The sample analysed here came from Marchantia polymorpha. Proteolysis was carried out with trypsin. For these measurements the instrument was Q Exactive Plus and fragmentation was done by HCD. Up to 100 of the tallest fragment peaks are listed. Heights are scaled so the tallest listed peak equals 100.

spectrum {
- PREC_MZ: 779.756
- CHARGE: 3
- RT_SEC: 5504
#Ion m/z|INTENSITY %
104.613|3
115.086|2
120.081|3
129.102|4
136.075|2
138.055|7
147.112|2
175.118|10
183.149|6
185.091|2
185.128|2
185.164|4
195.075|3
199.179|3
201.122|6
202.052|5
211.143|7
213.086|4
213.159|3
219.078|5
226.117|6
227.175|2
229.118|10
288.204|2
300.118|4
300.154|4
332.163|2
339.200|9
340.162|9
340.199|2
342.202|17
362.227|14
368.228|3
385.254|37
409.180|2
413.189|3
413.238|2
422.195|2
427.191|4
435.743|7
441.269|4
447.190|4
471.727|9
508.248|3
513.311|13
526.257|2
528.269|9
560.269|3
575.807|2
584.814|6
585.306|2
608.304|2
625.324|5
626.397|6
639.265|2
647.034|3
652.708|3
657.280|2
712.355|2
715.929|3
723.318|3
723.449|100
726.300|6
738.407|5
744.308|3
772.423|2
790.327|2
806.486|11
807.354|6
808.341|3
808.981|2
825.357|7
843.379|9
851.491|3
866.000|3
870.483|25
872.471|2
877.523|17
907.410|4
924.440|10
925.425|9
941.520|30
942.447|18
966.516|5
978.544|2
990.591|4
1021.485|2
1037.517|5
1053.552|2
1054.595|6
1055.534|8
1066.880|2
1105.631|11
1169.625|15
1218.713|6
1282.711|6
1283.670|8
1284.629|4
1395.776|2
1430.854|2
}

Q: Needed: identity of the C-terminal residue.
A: Arginine, written R.

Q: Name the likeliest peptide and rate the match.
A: ETSPQNSVVIIDIAM[+15.9949]PLQPLR
Chance of being right: 99%

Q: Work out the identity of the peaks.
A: y1 175.118, internal PL-28 183.149, internal SP 185.091, internal IA 185.128, internal VI-28 185.164, internal II-28 199.179, internal ID-28 201.122, internal PL 211.143, b2-18 213.086, internal VI 213.159, internal AM[+15.9949] 219.078, internal PQ 226.117, internal II 227.175, internal ID 229.118, y2 288.204, b3-18 300.118, internal DIA 300.154, internal IAM[+15.9949] 332.163, internal PLQ 339.200, internal PQN 340.162, internal IID 342.202, y6^2 362.227, y3-17 368.228, y3 385.254, internal IDIA 413.238, internal SPQN 427.191, y7^2 435.743, internal VIID 441.269, internal DIAM[+15.9949] 447.190, y4 513.311, internal PQNSV 526.257, internal PQNSVV 625.324, y5 626.397, b6-18 639.265, b6 657.280, y6 723.449, b7-18 726.300, b7 744.308, y7-64 806.486, b8 843.379, y7 870.483, y8-64 877.523, b9-18 924.440, b9-17 925.425, y8 941.520, b9 942.447, b10-18 1037.517, y9 1054.595, b10 1055.534, y10-64 1105.631, y10 1169.625, y11-64 1218.713, y11 1282.711